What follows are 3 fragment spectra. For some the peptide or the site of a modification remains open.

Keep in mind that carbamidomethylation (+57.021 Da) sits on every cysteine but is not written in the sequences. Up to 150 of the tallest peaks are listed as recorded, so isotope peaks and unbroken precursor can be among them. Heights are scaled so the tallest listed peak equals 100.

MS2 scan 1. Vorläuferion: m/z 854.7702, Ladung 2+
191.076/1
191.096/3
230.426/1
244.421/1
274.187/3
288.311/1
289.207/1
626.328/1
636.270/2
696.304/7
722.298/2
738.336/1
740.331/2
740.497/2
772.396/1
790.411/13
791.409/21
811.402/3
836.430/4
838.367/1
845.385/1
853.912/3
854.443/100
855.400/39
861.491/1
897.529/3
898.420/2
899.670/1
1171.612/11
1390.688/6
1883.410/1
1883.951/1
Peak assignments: none
Matches: not identified

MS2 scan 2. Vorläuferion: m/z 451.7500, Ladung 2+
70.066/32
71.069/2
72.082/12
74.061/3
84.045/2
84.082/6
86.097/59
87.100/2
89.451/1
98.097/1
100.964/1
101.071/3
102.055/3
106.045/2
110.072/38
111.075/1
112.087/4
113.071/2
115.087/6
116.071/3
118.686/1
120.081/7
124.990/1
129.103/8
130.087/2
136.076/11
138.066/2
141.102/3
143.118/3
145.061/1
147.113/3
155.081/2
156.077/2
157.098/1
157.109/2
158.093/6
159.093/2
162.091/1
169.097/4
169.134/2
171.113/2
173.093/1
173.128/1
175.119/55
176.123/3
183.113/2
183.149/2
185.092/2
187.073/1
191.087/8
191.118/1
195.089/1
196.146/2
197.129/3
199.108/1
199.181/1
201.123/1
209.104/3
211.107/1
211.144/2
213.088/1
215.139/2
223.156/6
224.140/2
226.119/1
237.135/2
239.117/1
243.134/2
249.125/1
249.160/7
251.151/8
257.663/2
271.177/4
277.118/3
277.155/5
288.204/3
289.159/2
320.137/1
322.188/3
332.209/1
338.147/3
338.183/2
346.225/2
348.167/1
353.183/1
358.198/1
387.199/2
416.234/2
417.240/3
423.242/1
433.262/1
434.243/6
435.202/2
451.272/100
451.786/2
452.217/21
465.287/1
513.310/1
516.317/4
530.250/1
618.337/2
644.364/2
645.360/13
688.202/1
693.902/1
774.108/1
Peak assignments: none
Matches: none found

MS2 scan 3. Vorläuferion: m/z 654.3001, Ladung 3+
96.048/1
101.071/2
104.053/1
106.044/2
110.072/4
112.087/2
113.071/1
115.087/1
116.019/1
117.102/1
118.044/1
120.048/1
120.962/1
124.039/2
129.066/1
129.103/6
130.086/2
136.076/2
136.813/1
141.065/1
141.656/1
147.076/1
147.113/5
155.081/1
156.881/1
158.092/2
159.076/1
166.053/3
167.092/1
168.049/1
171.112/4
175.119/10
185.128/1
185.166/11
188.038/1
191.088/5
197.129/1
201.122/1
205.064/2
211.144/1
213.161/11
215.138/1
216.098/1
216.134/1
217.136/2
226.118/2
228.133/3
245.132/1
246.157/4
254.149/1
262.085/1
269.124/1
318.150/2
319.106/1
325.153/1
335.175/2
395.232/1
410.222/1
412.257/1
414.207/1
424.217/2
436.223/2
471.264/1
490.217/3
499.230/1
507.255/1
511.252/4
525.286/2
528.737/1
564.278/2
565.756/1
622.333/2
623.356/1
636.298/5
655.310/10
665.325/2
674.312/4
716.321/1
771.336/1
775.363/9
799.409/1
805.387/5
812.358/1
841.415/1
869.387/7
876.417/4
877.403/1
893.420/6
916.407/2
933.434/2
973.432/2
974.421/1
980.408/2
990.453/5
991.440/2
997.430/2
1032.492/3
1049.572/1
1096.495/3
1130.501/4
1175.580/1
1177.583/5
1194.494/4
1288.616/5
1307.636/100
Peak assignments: none
Matches: no confident match

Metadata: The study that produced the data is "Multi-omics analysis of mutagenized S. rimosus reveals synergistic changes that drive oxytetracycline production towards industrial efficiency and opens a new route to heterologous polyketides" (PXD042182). The specimen is from Streptomyces rimosus subsp. rimosus. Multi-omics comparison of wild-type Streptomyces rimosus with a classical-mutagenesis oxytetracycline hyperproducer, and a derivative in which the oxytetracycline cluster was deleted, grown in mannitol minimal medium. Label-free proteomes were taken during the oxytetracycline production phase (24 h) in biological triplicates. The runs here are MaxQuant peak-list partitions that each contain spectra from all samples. Enzymatic digestion was performed using trypsin. The instrument used was Q Exactive HF. Fragment peaks have been charge-reduced to 1+ wherever their charge could be determined.